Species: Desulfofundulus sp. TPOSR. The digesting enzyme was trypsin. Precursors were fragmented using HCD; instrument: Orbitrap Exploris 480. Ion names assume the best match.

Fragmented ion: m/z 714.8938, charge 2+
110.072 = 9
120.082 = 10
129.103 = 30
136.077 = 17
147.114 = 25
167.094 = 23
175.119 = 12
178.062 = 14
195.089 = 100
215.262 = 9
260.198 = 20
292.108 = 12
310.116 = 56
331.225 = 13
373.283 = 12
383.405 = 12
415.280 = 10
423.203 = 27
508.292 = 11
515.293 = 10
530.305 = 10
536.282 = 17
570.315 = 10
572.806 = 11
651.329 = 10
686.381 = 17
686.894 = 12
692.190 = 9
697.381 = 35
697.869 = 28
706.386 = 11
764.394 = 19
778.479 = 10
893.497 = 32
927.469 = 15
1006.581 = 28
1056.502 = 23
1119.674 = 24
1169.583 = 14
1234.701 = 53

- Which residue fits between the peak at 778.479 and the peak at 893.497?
  The gap comes to 115.018. The residue that fits is aspartate (D), residue mass 115.027.

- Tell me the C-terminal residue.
  K, that is, lysine.

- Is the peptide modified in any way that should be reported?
  Negative.

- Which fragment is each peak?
  - y1+, 147.114
- y2+, 260.198
- y3+, 373.283
- y6+, 778.479
- y7+, 893.497
- y8+, 1006.581
- y9+, 1119.674
- y10+, 1234.701
- y11++, 686.381
- b2+, 195.089
- b3+, 310.116
- b4+, 423.203
- b5+, 536.282
- b7+, 764.394
- b8+, 927.469
- b9+, 1056.502
- b10+, 1169.583
- y1-H2O+, 129.103
- b3-H2O+, 292.108
- a2+, 167.094
- a5+, 508.292
- precursor-NH3++, 706.386
- imm(H), 110.072
- imm(Y), 136.077

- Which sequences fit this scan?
  GHDLLDLYELLK
Est. probability: 0.99
Runners-up: none

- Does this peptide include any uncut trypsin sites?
  Count: 0.

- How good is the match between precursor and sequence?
  The calculated m/z is 714.8903, so the error is +4.9 ppm.

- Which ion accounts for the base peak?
  Ion: b2+. m/z: 195.089. Corresponds to the first 2 residues (GH), charge 1+.

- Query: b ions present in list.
  b2, b3, b4, b5, b7, b8, b9 and b10.